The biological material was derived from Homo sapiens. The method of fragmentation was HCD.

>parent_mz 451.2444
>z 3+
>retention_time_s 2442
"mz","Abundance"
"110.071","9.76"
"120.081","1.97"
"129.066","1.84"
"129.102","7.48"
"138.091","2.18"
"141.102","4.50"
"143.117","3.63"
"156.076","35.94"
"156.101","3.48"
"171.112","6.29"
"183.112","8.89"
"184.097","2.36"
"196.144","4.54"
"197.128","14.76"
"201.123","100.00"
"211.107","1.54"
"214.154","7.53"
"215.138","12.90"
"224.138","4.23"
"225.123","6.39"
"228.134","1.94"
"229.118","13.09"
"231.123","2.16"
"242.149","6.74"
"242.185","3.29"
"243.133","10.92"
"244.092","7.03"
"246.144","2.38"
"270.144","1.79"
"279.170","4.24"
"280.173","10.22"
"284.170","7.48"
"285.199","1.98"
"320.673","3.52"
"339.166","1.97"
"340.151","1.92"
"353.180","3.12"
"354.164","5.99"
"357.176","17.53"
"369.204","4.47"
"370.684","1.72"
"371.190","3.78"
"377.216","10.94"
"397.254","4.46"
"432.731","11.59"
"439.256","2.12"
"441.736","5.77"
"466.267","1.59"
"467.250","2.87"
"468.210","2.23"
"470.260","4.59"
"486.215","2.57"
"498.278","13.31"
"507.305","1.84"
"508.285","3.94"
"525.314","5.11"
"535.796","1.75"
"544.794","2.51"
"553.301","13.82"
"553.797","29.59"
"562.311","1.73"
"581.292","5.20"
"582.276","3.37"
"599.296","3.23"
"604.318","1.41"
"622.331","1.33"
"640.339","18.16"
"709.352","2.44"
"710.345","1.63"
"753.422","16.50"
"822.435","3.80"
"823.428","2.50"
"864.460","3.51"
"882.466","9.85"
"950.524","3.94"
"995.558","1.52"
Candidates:
1. DLQLEIDQLKH: 0.99
Formula: C59H98N16O20
Theoretical neutral mass: 1350.7143 Da
Precursor error: -2.2 ppm
Share of listed intensity explained: 76%
Precursor neutral mass: 1350.711 Da
Peak identities: 110.07 is H immonium, 156.08 is y1, 201.12 is a2, 211.11 is b2-H2O, 214.15 is int(LQ-CO), 215.14 is int(LE-CO), 225.12 is int(LE-H2O), 229.12 is b2, 242.15 is int(LQ), 242.19 is int(LK), 243.13 is int(LE), 244.09 is int(DQ), 284.17 is y2, 320.67 is y5²⁺, 339.17 is b3-H2O, 340.15 is b3-NH3, 353.18 is int(QLE-H2O), 357.18 is b3, 371.19 is int(QLE), 377.22 is y6²⁺, 397.25 is y3, 432.73 is y7-H2O²⁺, 441.74 is y7²⁺, 470.26 is b4, 486.22 is int(EIDQ), 498.28 is y8²⁺, 507.31 is y4-H2O, 508.29 is y4-NH3, 525.31 is y4, 553.30 is y9-H2O²⁺, 553.80 is y9-NH3²⁺, 562.31 is y9²⁺, 581.29 is b5-H2O, 582.28 is b5-NH3, 599.30 is b5, 622.33 is y5-H2O, 640.34 is y5, 753.42 is y6, 864.46 is y7-H2O, 882.47 is y7